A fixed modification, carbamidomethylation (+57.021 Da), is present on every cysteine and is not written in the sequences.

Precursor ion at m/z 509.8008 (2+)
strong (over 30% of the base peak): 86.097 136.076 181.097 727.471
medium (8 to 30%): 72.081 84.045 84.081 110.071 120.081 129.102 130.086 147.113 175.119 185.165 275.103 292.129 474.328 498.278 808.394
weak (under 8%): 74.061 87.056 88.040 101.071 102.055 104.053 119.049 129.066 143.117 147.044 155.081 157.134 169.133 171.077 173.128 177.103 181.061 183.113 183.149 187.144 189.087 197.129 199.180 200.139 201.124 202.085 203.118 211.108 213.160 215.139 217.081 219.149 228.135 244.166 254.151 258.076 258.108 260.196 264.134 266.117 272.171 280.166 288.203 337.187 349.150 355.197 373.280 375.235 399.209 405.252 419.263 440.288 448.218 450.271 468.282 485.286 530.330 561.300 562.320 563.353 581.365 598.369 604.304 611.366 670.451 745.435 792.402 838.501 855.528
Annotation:
72.08  V immonium
74.06  T immonium
84.05  Q-17 immonium
84.08  K-17 immonium
86.10  L/I immonium
101.07  Q immonium
129.10  y(1)-18
130.09  y(1)-17
136.08  Y immonium
147.11  y(1)
155.08  GP internal
169.13  PV-28 internal
173.13  VT-28 internal
183.11  VT-18 internal
187.14  TL-28 internal
197.13  PV internal
201.12  VT internal
215.14  TL internal
254.15  GPV internal
260.20  y(2)
264.13  a(2)
275.10  b(2)-17
292.13  b(2)
349.15  b(3)
355.20  GPVT internal
373.28  y(3)
419.26  y(8)-18^2
474.33  y(4)
670.45  y(6)
727.47  y(7)
838.50  y(8)-17
855.53  y(8)
Assignment: YQGPVTLIK, 99%
Theoretical neutral mass: 1017.5859 Da | Bond coverage: 7 of 8 | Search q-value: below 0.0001 | Protein match: Fatty acid synthase (100121447, A0A7M7GC03) | Taxon: Nasonia vitripennis

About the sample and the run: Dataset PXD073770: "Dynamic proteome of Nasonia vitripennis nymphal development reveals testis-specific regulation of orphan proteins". Taxonomy: Nasonia vitripennis. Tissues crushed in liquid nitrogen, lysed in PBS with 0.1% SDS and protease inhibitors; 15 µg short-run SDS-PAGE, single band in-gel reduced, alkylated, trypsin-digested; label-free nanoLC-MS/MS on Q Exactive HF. The peptides come from proteins digested with trypsin. Data were collected on Q Exactive HF.